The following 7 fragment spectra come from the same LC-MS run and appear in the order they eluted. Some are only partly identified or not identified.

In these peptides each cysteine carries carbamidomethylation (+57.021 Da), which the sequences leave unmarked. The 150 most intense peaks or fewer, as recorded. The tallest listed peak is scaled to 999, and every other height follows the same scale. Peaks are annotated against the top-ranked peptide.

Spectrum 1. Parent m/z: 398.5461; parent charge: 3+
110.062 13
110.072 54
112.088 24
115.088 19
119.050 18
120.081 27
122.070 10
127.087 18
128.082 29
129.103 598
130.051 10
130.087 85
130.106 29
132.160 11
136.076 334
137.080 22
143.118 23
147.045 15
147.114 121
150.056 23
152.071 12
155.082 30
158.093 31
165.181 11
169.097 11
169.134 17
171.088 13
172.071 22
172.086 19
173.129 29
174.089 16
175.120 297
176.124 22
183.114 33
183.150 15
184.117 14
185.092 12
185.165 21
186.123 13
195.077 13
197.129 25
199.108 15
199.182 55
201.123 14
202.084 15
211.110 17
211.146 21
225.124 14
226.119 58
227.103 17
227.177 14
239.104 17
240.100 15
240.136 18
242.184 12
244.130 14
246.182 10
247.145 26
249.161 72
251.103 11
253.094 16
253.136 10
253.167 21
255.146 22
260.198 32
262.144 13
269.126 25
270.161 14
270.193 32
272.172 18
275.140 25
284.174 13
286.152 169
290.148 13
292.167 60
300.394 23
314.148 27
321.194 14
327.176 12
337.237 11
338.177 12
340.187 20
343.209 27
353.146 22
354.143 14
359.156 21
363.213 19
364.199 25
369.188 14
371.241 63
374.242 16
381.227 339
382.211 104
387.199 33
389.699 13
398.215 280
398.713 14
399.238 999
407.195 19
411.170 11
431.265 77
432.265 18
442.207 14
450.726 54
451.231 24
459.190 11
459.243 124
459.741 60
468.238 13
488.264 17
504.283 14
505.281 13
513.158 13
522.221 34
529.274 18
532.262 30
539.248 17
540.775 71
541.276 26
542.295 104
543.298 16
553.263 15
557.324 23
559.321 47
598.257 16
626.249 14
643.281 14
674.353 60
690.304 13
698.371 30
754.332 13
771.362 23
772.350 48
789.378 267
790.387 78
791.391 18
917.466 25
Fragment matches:
m/z 147.114: y1
m/z 260.198: y2
m/z 374.242: y3
m/z 431.265: y4
m/z 559.321: y5
m/z 674.353: y6
m/z 789.378: y7
m/z 917.466: y8
m/z 459.243: y8++
m/z 540.775: y9++
m/z 129.103: y1-H2O
m/z 130.087: y1-NH3
m/z 542.295: y5-NH3
m/z 771.362: y7-H2O
m/z 772.350: y7-NH3
m/z 450.726: y8-NH3++
m/z 532.262: y9-NH3++
m/z 249.161: a2
m/z 359.156: KDN(deam) internal
m/z 407.195: YKD internal
m/z 522.221: YKDN(deam) internal
m/z 136.076: immonium Y
m/z 130.106: y1-H2O 13C
m/z 137.080: immonium Y 13C
m/z 432.265: y4 13C
m/z 451.231: y8-NH3++ 13C
m/z 459.741: y8++ 13C
m/z 541.276: y9++ 13C
m/z 543.298: y5-NH3 13C
m/z 790.387: y7 13C
m/z 791.391: y7 13C2
First choice: LYKDN(deam)QGNLK
Chance of being right: 95%
Modified residues: deamidation on N5 | Residues the ladder does not order: none

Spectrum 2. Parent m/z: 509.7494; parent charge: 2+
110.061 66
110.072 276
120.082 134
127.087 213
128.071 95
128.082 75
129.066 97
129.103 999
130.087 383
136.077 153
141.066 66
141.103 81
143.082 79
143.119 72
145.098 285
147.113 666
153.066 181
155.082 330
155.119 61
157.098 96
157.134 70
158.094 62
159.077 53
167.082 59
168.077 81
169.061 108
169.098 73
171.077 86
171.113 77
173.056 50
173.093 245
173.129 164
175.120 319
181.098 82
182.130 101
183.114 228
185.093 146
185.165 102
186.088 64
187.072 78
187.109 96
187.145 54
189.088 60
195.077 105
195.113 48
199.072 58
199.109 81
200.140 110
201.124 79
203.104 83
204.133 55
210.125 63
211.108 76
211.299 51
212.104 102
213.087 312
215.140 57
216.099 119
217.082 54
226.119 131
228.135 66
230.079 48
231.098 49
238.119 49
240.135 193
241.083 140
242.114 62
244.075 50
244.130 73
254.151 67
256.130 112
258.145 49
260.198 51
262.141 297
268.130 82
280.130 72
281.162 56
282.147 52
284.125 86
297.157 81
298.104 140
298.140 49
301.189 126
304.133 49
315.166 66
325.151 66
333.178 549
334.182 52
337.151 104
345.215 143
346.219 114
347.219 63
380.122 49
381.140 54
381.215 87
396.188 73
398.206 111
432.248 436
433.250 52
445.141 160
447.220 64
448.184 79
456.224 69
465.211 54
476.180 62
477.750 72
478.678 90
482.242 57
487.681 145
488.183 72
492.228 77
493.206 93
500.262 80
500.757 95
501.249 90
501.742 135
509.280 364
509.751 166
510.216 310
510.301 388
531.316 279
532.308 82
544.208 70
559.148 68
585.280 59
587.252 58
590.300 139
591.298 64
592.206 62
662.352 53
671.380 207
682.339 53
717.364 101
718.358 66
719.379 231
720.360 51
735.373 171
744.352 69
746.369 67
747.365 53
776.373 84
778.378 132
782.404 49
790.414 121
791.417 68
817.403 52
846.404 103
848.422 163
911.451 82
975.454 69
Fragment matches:
m/z 147.113: y1
m/z 262.141: y2
m/z 333.178: y3
m/z 432.248: y4
m/z 531.316: y5
m/z 735.373: y7
m/z 846.404: y8
m/z 173.093: b2
m/z 284.125: b3
m/z 587.252: b6
m/z 129.103: y1-H2O
m/z 130.087: y1-NH3
m/z 244.130: y2-H2O
m/z 315.166: y3-H2O
m/z 671.380: y7-CH4SO
m/z 717.364: y7-H2O
m/z 782.404: y8-CH4SO
m/z 155.082: b2-H2O
m/z 145.098: a2
m/z 256.130: a3
m/z 477.750: p-CH4SO++
m/z 509.751: p++
m/z 304.133: GM(ox)V internal
m/z 334.182: y3 13C
m/z 433.250: y4 13C
First choice: ATE(-h2o)GM(ox)VVADK
Chance of being right: 85%
Close rivals: AT(-h2o)EGM(ox)VVADK 5%
Modified residues: dehydration on E3 and oxidation on M5 | Residues the ladder does not order: A1-T2, G4-M5

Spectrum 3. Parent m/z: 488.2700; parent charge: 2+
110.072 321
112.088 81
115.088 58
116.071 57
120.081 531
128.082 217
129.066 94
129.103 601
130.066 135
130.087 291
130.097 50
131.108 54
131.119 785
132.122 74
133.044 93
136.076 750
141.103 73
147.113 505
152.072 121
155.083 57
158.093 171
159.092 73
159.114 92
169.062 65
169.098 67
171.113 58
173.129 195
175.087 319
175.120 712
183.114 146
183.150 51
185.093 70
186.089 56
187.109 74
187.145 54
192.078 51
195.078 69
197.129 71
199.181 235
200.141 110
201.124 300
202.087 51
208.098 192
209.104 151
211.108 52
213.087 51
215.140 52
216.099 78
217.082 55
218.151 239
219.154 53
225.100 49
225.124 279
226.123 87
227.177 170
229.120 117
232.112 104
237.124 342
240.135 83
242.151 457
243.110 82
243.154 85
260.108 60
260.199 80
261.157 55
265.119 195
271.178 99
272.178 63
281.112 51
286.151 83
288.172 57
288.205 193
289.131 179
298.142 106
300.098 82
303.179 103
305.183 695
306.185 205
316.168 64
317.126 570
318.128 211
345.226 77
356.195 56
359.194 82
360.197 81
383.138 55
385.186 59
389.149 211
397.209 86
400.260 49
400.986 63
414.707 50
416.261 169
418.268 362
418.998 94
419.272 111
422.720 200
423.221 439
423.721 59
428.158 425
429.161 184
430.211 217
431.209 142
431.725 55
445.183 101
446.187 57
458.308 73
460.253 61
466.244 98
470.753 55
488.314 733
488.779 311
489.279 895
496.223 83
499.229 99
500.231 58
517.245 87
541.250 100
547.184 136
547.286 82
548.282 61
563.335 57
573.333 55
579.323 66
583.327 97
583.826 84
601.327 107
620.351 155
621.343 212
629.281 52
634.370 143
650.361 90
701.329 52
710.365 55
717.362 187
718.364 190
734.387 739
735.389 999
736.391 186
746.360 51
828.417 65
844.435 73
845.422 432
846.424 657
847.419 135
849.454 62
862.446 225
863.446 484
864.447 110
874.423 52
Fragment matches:
m/z 147.113: y1
m/z 218.151: y2
m/z 305.183: y3
m/z 418.268: y4
m/z 734.387: y6
m/z 862.446: y7
m/z 431.725: y7++
m/z 242.151: b2
m/z 356.195: b3
m/z 129.103: y1-H2O
m/z 130.087: y1-NH3
m/z 200.141: y2-H2O
m/z 201.124: y2-NH3
m/z 400.260: y4-H2O
m/z 717.362: y6-NH3
m/z 844.435: y7-H2O
m/z 845.422: y7-NH3
m/z 422.720: y7-H2O++
m/z 225.124: b2-NH3
m/z 430.211: NW(ox)L internal
m/z 445.183: QNW(ox) internal
m/z 517.245: NW(ox)LS internal
m/z 159.092: immonium W
m/z 219.154: y2 13C
m/z 243.154: b2 13C
m/z 306.185: y3 13C
m/z 419.272: y4 13C
m/z 446.187: QNW(ox) internal 13C
First choice: IQNW(ox)LSAK
Chance of being right: 75%

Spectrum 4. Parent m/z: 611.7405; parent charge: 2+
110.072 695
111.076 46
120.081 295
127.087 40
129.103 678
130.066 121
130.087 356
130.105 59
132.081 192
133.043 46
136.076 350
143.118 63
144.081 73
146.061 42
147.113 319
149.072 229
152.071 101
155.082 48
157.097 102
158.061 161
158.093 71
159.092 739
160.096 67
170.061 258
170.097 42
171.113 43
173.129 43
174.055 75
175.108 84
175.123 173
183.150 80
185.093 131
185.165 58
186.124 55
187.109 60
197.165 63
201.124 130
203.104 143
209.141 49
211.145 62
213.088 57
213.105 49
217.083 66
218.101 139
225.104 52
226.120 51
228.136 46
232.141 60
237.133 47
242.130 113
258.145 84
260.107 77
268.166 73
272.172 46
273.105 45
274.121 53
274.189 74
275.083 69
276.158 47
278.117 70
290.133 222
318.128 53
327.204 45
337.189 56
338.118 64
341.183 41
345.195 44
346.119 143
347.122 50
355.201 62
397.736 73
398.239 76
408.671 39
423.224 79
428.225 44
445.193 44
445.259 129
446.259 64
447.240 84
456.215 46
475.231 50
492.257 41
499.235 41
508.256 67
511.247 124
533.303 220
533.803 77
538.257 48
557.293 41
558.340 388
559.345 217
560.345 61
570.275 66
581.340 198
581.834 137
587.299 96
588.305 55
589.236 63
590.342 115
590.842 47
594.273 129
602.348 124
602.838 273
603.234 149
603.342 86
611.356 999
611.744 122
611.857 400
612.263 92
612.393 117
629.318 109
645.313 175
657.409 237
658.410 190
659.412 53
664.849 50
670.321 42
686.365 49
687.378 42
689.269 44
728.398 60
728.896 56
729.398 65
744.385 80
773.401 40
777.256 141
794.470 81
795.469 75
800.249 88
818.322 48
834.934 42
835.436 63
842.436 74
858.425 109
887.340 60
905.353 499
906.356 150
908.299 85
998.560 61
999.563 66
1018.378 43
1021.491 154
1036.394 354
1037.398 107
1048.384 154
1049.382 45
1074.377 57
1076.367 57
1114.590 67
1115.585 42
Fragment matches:
m/z 147.113: y1
m/z 276.158: y2
m/z 423.224: y3
m/z 538.257: y4
m/z 818.322: y6
m/z 905.353: y7
m/z 1036.394: y8
m/z 318.128: b2
m/z 800.249: b6
m/z 1076.367: b8
m/z 129.103: y1-H2O
m/z 130.087: y1-NH3
m/z 258.145: y2-H2O
m/z 887.340: y7-H2O
m/z 1018.378: y8-H2O
m/z 290.133: a2
m/z 603.234: p-NH3++
m/z 611.744: p++
m/z 120.081: immonium F
m/z 159.092: immonium W
m/z 130.105: y1-H2O 13C
m/z 160.096: immonium W 13C
m/z 906.356: y7 13C
m/z 1037.398: y8 13C
First choice: WMSEEDFEK with a sodium ion in place of a proton (+21.982 Da); the site is not settled
Chance of being right: 90%

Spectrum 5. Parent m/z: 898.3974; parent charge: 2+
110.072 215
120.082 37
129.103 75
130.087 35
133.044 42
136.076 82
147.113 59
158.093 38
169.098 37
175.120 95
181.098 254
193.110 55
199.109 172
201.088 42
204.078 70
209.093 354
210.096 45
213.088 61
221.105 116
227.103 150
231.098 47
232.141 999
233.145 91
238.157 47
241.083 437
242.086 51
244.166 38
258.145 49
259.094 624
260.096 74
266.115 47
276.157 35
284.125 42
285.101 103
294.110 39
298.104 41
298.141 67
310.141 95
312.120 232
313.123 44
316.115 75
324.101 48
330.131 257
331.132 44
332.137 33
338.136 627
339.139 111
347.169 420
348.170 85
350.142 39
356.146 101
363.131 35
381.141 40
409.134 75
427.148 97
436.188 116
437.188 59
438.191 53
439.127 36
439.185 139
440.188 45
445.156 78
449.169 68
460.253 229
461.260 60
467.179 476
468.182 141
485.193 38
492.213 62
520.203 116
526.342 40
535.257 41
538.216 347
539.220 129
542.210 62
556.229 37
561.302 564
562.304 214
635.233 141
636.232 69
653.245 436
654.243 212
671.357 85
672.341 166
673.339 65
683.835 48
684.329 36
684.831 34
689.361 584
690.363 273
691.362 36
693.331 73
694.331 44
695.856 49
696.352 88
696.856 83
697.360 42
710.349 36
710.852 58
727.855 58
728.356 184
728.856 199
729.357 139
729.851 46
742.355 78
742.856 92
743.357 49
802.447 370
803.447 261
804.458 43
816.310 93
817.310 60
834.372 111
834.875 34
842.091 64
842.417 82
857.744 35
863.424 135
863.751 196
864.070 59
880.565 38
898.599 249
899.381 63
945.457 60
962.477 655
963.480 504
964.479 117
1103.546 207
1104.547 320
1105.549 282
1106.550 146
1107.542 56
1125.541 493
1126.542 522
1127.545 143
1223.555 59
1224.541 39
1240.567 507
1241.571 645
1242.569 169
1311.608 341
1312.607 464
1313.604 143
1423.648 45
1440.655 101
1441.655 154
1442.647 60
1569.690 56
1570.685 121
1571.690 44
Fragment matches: none made
First choice: none found

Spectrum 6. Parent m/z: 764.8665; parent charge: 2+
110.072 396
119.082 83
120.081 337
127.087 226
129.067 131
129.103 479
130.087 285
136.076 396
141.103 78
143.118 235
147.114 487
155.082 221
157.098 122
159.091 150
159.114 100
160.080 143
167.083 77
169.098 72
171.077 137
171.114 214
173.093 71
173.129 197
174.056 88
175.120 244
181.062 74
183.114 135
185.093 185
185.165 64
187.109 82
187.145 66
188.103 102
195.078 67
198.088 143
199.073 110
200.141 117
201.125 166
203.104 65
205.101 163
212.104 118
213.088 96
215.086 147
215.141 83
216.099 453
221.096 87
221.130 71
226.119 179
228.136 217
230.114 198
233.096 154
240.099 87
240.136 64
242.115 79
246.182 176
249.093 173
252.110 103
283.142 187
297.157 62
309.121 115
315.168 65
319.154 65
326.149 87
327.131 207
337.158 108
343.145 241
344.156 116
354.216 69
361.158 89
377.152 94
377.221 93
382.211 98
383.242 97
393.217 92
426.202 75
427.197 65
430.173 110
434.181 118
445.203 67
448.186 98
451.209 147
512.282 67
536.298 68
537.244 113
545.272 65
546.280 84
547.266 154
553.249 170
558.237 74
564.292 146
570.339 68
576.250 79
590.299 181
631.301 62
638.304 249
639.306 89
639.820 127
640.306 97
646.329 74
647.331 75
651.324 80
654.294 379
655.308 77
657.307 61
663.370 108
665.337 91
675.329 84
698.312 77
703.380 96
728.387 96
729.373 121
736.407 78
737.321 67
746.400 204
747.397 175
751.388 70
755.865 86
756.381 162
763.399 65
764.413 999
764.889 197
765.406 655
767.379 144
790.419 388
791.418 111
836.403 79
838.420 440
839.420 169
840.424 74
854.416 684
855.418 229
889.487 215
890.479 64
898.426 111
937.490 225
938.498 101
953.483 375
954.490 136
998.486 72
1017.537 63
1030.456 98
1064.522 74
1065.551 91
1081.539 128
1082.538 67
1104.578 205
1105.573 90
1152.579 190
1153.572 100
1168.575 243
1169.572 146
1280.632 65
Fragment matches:
m/z 147.114: y1
m/z 246.182: y2
m/z 393.217: y3
m/z 553.249: y4
m/z 654.294: y5
m/z 767.379: y6
m/z 854.416: y7
m/z 953.483: y8
m/z 1081.539: y9
m/z 1168.575: y10
m/z 233.096: b2
m/z 361.158: b3
m/z 448.186: b4
m/z 576.250: b5
m/z 129.103: y1-H2O
m/z 130.087: y1-NH3
m/z 590.299: y5-CH4SO
m/z 703.380: y6-CH4SO
m/z 790.419: y7-CH4SO
m/z 836.403: y7-H2O
m/z 889.487: y8-CH4SO
m/z 1017.537: y9-CH4SO
m/z 1064.522: y9-NH3
m/z 1104.578: y10-CH4SO
m/z 639.820: y11-H2O++
m/z 640.306: y11-NH3++
m/z 215.086: b2-H2O
m/z 343.145: b3-H2O
m/z 430.173: b4-H2O
m/z 558.237: b5-H2O
m/z 657.307: b6-H2O
m/z 205.101: a2
m/z 755.865: p-H2O++
m/z 297.157: SQV-H2O internal
m/z 315.168: SQV internal
m/z 326.149: QSQ-H2O internal
m/z 344.156: QSQ internal
m/z 445.203: TQSQ internal
m/z 791.418: y7-CH4SO 13C
m/z 855.418: y7 13C
m/z 954.490: y8 13C
m/z 1082.538: y9 13C
m/z 1105.573: y10-CH4SO 13C
m/z 1169.572: y10 13C
First choice: MTQSQVSITCM(ox)VK
Chance of being right: 99%
Modified residues: oxidation on M11 | Residues the ladder does not order: M1-T2

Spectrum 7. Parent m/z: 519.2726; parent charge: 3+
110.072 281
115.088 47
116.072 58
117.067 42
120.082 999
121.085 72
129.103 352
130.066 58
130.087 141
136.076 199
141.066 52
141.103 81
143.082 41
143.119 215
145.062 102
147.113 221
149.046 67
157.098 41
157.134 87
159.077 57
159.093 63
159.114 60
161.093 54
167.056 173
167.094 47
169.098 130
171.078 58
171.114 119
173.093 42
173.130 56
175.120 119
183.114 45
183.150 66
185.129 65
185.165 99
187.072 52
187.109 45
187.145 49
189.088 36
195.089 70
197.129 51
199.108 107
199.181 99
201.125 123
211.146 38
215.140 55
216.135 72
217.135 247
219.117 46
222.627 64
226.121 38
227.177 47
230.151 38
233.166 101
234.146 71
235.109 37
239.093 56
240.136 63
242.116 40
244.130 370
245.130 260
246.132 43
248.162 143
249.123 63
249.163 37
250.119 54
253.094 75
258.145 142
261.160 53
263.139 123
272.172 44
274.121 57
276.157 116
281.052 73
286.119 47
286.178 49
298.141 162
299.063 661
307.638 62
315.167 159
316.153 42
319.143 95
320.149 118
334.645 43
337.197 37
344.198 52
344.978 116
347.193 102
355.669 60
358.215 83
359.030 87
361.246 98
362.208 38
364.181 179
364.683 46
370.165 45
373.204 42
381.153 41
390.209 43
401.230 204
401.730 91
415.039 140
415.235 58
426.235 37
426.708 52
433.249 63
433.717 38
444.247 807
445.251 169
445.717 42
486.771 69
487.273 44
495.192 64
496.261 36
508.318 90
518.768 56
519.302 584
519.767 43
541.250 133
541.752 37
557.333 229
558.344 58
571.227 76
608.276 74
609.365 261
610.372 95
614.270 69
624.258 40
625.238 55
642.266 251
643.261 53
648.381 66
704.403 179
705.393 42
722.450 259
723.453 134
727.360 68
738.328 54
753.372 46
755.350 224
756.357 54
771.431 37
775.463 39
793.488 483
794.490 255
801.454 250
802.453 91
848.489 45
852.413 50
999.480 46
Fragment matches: none made
First choice: no reliable match

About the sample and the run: Species sampled: Homo sapiens. Digestion enzyme: trypsin. The measurements used Q Exactive as the mass spectrometer and HCD for fragmentation.